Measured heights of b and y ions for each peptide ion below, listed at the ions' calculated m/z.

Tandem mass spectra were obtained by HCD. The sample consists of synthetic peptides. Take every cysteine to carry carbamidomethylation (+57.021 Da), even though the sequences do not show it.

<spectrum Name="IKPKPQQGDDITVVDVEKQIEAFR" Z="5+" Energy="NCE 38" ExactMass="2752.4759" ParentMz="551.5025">
<mass_to_charge>175.119 242.186 322.187 382.208 393.224 439.266 441.242 446.256 467.334 496.780 510.777 522.267 554.293 560.311 610.835 617.825 635.351 645.334 661.359 667.359 692.445 710.893 716.893 763.410 767.417 820.504 891.505 992.552 1020.547 1107.579 1119.616 1220.663 1234.643 1333.711</mass_to_charge>
<int>390 638 182 43 711 9 11 435 26 69 245 761 611 383 123 994 869 26 128 713 16 30 193 1000 69 21 533 17 395 153 99 23 146 45</int>
<ann>"y1" "b2" "y2" "y6 2+" "y3" "b8 2+" "b12 3+" "y7 2+" "b4" "b9 2+" "y8 2+" "y4" "b10 2+" "y9 2+" "b11 2+" "y10 2+" "y5" "y17 3+" "b12 2+" "y11 2+" "b6" "b13 2+" "y12 2+" "y6" "y13 2+" "b7" "y7" "b9" "y8" "b10" "y9" "b11" "y10" "y11"</ann>
</spectrum>

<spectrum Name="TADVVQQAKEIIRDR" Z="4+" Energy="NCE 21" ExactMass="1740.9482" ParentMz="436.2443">
<mass_to_charge>173.092 175.119 288.119 336.711 387.187 401.233 419.574 452.597 465.280 485.619 500.799 523.962 547.641 564.828 628.857 678.391 727.926 785.439</mass_to_charge>
<int>119 6 27 8 6 3 18 106 5 103 10 1000 214 33 51 61 3 2</int>
<ann>"b2" "y1" "b3" "y5 2+" "b4" "y6 2+" "y10 3+" "y11 3+" "y7 2+" "y12 3+" "y8 2+" "y13 3+" "y14 3+" "y9 2+" "y10 2+" "y11 2+" "y12 2+" "y13 2+"</ann>
</spectrum>

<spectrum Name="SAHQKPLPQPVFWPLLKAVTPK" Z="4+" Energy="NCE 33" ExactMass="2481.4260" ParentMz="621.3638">
<mass_to_charge>147.113 159.076 215.143 244.166 296.135 345.213 381.716 424.194 483.821 494.272 499.306 515.319 552.289 576.861 592.333 643.414 650.395 665.867 699.929 748.455 756.498 758.907 762.426 775.460 861.011 869.582 966.635 1152.714 1299.782</mass_to_charge>
<int>415 151 182 471 213 104 84 150 455 373 108 210 160 128 168 320 119 462 139 1000 225 355 334 171 172 109 900 173 219</int>
<ann>"y1" "b2" "y6 3+" "y2" "b3" "y3" "b7 2+" "b4" "y9 2+" "b9 2+" "y13 3+" "y5" "b5" "y10 2+" "b11 2+" "y6" "y11 2+" "b12 2+" "y12 2+" "y13 2+" "y7" "b13 2+" "b7" "y20 3+" "y15 2+" "y8" "y9" "y10" "y11"</ann>
</spectrum>

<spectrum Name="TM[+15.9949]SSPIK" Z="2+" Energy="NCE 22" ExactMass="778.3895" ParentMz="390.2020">
<mass_to_charge>147.113 249.090 260.197 339.678 357.250 423.154 444.282 531.314 633.291 678.349</mass_to_charge>
<int>728 224 131 146 149 25 93 1000 49 248</int>
<ann>"y1" "b2" "y2" "y6 2+" "y3" "b4" "y4" "y5" "b6" "y6"</ann>
</spectrum>

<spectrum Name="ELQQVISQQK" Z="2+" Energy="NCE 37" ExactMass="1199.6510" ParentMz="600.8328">
<mass_to_charge>147.113 243.134 275.171 302.177 371.193 403.230 479.769 490.262 499.251 598.320 603.346 702.414 830.473 958.532 1071.616</mass_to_charge>
<int>93 88 260 11 91 88 7 1000 58 40 689 374 180 68 4</int>
<ann>"y1" "b2" "y2" "y5 2+" "b3" "y3" "y8 2+" "y4" "b4" "b5" "y5" "y6" "y7" "y8" "y9"</ann>
</spectrum>

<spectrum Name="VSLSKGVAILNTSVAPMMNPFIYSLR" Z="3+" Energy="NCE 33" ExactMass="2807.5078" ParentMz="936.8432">
<mass_to_charge>144.605 175.119 187.108 375.235 387.224 428.269 448.255 484.811 505.277 538.298 541.832 572.340 592.356 651.382 671.409 684.844 720.362 742.446 798.451 855.530 895.504 968.614 1009.547 1082.657 1140.587 1270.737 1271.628 1368.680 1439.717 1538.786</mass_to_charge>
<int>12 106 55 71 16 26 27 38 21 143 42 35 77 59 98 135 42 131 44 295 440 166 206 39 175 33 66 1000 243 58</int>
<ann>"y2 2+" "y1" "b2" "y3" "b4" "b9 2+" "y7 2+" "b10 2+" "y8 2+" "y4" "b11 2+" "b6" "b12 2+" "y5" "b7" "y11 2+" "y12 2+" "b8" "y6" "b9" "y7" "b10" "y8" "b11" "y9" "b13" "y10" "y11" "y12" "y13"</ann>
</spectrum>

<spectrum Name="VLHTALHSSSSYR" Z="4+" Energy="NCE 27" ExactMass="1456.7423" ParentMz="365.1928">
<mass_to_charge>169.595 175.119 213.111 213.160 258.154 287.164 338.182 350.219 386.727 412.188 415.871 425.214 430.243 451.266 453.565 468.730 473.759 504.249 512.246 517.275 522.303 554.773 599.278 623.302 635.388 686.310 823.369 936.453 1007.490</mass_to_charge>
<int>19 264 51 39 31 26 659 107 125 420 675 516 100 28 358 151 51 116 510 24 41 737 517 143 65 1000 156 32 23</int>
<ann>"y2 2+" "y1" "y3 2+" "b2" "b7 3+" "b8 3+" "y2" "b3" "b7 2+" "y7 2+" "y11 3+" "y3" "b8 2+" "b4" "y12 3+" "y8 2+" "b9 2+" "y9 2+" "y4" "b10 2+" "b5" "y10 2+" "y5" "y11 2+" "b6" "y6" "y7" "y8" "y9"</ann>
</spectrum>